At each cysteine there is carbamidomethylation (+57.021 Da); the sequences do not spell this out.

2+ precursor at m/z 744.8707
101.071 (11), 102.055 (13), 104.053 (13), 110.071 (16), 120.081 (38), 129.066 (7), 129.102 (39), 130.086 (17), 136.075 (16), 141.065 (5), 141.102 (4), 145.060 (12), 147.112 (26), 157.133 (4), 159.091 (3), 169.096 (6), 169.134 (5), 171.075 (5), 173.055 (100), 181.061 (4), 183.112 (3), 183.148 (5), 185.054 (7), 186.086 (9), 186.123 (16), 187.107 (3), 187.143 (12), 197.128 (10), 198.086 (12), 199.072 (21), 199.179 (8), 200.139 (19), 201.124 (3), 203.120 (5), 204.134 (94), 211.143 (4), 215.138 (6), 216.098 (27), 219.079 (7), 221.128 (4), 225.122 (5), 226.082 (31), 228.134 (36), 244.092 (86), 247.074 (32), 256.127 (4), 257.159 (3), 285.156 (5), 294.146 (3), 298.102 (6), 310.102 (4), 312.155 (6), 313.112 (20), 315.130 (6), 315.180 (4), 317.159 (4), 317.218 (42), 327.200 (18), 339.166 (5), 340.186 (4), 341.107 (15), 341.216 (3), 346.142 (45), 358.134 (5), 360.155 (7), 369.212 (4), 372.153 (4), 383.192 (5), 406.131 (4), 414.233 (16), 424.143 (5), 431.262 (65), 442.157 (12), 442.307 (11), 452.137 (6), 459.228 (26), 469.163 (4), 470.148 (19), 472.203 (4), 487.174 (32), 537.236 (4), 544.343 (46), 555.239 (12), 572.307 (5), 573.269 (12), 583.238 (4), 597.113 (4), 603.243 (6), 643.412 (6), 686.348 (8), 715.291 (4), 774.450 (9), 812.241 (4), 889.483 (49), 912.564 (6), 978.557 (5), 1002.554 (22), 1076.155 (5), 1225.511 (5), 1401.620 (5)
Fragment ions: 147.112 y1, 204.134 y2, 317.218 y3, 431.262 y4, 544.343 y5, 643.412 y6, 774.450 y7, 889.483 y8, 1002.554 y9, 173.055 b2, 244.092 b3, 358.134 b4, 487.174 b5, 715.291 b7, 129.102 y1-H2O, 130.086 y1-NH3, 186.123 y2-H2O, 187.107 y2-NH3, 414.233 y4-NH3, 226.082 b3-H2O, 341.107 b4-NH3, 469.163 b5-H2O, 470.148 b5-NH3, 583.238 b6-NH3, 145.060 a2, 216.098 a3, 101.071 int(GA-CO), 129.066 int(GA), 186.086 int(AN), 200.139 int(IN-CO), 219.079 int(DM-CO), 228.134 int(IN), 247.074 int(DM), 285.156 int(NIG), 315.130 int(ANE), 327.200 int(VIN), 341.216 int(INI), 346.142 int(DMV), 360.155 int(IDM), 459.228 int(IDMV), 472.203 int(NEID), 102.055 E immonium, 104.053 M immonium
Candidates, best first: {"DGANEIDMVINIGK": 0.99}
Monoisotopic mass: 1487.7290 Da
Mass error: -1.4 ppm
Matched intensity: 72%
Bond coverage: 12 of 13

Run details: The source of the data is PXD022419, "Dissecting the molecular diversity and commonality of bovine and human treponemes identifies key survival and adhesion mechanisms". Sample conditions: material: cell pellet. The protease here was trypsin. Analysis was carried out on Q Exactive.